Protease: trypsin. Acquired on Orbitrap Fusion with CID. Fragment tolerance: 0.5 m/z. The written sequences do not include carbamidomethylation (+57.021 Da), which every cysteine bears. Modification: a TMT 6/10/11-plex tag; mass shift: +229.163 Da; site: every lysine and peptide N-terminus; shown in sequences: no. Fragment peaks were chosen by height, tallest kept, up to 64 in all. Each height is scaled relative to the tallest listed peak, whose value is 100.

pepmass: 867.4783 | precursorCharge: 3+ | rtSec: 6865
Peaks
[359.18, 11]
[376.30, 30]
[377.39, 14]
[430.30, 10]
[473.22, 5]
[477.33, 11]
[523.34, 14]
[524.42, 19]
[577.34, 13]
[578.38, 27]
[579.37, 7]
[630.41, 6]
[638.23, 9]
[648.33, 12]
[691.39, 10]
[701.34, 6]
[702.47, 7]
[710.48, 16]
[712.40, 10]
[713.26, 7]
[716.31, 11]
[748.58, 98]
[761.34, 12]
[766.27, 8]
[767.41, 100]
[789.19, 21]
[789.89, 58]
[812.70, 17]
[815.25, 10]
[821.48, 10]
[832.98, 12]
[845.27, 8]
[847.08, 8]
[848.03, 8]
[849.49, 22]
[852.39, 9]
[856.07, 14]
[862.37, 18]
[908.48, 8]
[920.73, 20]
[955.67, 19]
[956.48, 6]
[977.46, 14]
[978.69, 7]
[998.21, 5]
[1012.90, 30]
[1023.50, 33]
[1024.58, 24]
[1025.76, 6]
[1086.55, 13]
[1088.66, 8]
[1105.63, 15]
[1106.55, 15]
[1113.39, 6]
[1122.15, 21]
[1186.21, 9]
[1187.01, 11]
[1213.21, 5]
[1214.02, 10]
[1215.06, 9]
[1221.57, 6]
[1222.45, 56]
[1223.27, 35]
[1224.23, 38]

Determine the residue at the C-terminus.
Lysine (K)

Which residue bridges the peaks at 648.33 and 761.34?
The gap is 113.01, which matches leucine or isoleucine (L/I), residue mass 113.08.

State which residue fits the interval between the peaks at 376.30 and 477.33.
Taking the difference yields 101.03, in agreement with threonine (T), residue mass 101.05.

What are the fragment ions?
376.30 -> y1 +K, 477.33 -> y2 +T, 578.38 -> y3 +T, 977.46 -> y7, 1105.63 -> y8 +Q, 789.89 -> y10^2 +KD, 847.08 -> y11^2 +D, 920.73 -> y12^2 +F, 1012.90 -> y14^2 +AL, 1086.55 -> y15^2 +F, 359.18 -> b1 +E, 430.30 -> b2 +A, 577.34 -> b3 +F, 648.33 -> b4 +A, 761.34 -> b5 +L, 908.48 -> b6 +F, 1023.50 -> b7 +D, 748.58 -> b9^2 +KD, 812.70 -> b10^2 +Q, 955.67 -> b13^2 +DGN, 630.41 -> b4-H2O, 691.39 -> y4 or b8^2, 579.37 -> y3+i, 1024.58 -> b7+i

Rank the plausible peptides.
EAFALFDKDQDGNITTK
Certainty: firm
Also possible: none found

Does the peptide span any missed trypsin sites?
After K8; 1 in total.

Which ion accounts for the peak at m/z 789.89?
The peak at m/z 789.89 comes from y10^2, that is, the last 10 residues (KDQDGNITTK), charge 2+.

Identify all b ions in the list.
b1, b2, b3, b4, b5, b6, b7, b9, b10 and b13.